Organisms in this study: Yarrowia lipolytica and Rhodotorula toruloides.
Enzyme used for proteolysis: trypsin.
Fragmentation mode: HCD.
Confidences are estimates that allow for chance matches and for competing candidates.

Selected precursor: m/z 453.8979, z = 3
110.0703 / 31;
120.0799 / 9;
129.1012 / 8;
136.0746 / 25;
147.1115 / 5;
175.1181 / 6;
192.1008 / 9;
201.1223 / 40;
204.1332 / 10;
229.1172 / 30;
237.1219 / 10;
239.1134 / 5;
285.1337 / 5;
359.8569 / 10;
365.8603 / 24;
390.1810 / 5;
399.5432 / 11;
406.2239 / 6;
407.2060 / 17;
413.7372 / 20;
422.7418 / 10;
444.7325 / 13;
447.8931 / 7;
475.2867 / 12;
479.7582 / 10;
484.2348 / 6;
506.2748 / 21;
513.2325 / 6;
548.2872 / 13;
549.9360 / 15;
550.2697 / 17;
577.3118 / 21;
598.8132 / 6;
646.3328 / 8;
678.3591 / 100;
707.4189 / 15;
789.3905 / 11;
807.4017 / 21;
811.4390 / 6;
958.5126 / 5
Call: YTHFAAGHSALGK
Certainty: almost certain, 99%
Modifications: none
Chemical formula: C62H90N18O17
Calculated monoisotopic mass: 1358.6731 Da
Share of listed intensity explained: 34%
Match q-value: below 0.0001
Fragment ions:
147.1115,y1
204.1332,y2
475.2867,y5
811.4390,y9
406.2239,y9²⁺
958.5126,y10
479.7582,y10²⁺
548.2872,y11²⁺
365.8603,y11³⁺
598.8132,y12²⁺
399.5432,y12³⁺
129.1012,y1-H2O
513.2325,b10-H2O²⁺
237.1219,a2
447.8931,p-H2O³⁺
110.0703,imm H
120.0799,imm F
136.0746,imm Y